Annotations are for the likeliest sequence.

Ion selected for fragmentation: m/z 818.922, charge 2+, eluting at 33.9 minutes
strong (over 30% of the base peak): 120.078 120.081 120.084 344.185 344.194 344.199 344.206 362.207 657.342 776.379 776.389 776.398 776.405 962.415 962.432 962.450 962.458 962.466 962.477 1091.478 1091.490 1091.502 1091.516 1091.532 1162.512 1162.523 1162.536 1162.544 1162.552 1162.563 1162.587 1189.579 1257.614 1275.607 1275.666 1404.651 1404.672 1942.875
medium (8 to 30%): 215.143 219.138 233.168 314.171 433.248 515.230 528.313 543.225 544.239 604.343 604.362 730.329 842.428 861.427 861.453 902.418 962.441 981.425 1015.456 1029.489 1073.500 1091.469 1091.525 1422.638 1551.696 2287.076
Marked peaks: y5 (604.343) | y7 (776.389) | y8 (962.466) | y9 (1091.516) | y10 (1162.552) | b2 (215.143) | b3 (362.207) | b7 (861.453) | b12 (1404.672) | y3-NH3 (344.185) | y9-H2O (1073.500) | y11-H2O (1257.614) | b3-H2O (344.199) | b5-H2O (528.313) | int LAE (314.171) | int TFLA (433.248) | imm(F) (120.081)
Possible peptides: {"LTFLAEWGDRSQLT": "firm, 99%"}
Calculated mass: 1635.8257 Da; Intensity explained: 28%; Backbone bonds with an ion: 8 of 13; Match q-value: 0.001; Organism: Homo sapiens

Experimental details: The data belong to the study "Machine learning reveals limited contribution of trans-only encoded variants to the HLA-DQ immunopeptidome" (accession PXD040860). Species of origin: Homo sapiens. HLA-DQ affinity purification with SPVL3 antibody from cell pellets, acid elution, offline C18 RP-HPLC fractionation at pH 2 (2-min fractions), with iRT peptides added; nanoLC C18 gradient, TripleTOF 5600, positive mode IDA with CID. Recorded for this sample: run type: fraction series; strain: IHW09084; material: HLA-homozygous B lymphoblastoid cells; medium: RPMI with 15% fetal bovine serum and sodium pyruvate; extract: HLA-DQ-bound peptides (SPVL3 antibody affinity eluate); fraction: RP-HPLC fraction 24. Sample preparation did not include digestion with a protease. Spectra were acquired on TripleTOF 5600.